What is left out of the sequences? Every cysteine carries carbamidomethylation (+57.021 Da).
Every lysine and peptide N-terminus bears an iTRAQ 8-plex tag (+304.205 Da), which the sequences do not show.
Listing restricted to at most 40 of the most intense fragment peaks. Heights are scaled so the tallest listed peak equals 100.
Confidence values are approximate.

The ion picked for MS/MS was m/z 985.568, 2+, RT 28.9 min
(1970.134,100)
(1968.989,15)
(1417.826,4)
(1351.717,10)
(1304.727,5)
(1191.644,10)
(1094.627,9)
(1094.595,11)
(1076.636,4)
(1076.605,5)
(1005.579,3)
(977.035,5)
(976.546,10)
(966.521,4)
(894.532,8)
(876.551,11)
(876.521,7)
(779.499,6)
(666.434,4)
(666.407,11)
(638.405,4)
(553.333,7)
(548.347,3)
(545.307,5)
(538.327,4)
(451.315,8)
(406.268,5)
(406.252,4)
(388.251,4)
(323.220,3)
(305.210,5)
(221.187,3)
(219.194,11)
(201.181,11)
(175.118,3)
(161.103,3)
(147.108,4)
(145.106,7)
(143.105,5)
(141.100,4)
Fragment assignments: y1 451.32, y5 876.55, y6 1005.58, y7 1076.64, y10 1417.83, b1 406.27, b2 553.33, b3 666.41, b4 779.50, b5 894.53, b7 1094.60, b8 1191.64, b9 1304.73, b5-H2O 876.52, b7-H2O 1076.61
Best hit: TFLIDAEPLQSK
Confidence: very high, 99%
Formula: C76[13C]14H148N20[15N]2O26
Calculated mass: 1969.1346 Da
Bond coverage: 10 of 11
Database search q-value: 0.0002
Source protein: FACT complex subunit (Ahy_B03g062913, A0A444ZVS2)
Protein's organism: Arachis hypogaea
Measured neutral mass: 1969.121 Da
Order taken from the database: Q10-S11

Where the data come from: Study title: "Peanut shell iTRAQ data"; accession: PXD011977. Taxon: Arachis hypogaea. Sample details: run type: fraction series; material: shell; extract: high-pH reversed-phase peptide fraction; itraq channels: mixed treatment conditions. Cleaved with trypsin. Mass spectrometer: TripleTOF 5600.